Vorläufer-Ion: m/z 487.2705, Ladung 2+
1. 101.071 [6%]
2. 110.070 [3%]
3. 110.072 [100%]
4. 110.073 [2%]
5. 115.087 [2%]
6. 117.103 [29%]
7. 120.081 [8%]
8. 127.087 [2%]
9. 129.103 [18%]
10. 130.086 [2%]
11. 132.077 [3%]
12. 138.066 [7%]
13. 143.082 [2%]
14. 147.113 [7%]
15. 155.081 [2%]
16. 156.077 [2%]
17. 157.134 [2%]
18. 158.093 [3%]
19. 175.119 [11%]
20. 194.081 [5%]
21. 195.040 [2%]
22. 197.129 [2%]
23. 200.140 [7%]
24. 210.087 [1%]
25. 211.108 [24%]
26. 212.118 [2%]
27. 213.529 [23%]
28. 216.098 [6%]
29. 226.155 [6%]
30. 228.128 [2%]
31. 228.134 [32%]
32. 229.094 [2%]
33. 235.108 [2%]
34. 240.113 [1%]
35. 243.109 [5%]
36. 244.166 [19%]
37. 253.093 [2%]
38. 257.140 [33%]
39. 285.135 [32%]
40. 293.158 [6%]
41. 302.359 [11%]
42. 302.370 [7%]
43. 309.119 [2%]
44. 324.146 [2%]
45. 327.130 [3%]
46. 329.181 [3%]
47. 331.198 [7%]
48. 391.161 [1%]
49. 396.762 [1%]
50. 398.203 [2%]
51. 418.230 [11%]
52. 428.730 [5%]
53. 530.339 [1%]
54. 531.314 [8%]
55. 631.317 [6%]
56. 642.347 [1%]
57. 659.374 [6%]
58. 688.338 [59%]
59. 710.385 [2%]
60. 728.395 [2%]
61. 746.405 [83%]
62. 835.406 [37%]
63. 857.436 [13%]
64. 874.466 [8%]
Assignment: VQSQISSPK
Match confidence: 99%
Modifications: none
Formula: C41H72N12O15
Theoretical neutral mass: 972.5240 Da
Explained intensity: 38%
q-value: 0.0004
Observed mass: 972.526 Da
Termini: one end was not made by the enzyme
Order not shown by the fragments: none
What each peak is: 147.113 y1, 244.166 y2, 331.198 y3, 418.230 y4, 531.314 y5, 659.374 y6, 746.405 y7, 874.466 y8, 228.134 b2, 129.103 y1-H2O, 130.086 y1-NH3, 226.155 y2-H2O, 642.347 y6-NH3, 728.395 y7-H2O, 857.436 y8-NH3, 428.730 y8-H2O++, 211.108 b2-NH3, 200.140 a2, 329.181 internal SQI, 101.071 imm Q

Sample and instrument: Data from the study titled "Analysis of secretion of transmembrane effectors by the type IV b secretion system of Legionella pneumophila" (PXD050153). Source species: Legionella pneumophila. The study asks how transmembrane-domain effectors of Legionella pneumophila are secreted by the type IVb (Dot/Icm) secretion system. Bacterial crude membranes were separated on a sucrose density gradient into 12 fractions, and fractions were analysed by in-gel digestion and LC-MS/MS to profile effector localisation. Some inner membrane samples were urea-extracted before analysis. Digested with trypsin. Fragmentation by HCD; spectra measured on Q Exactive.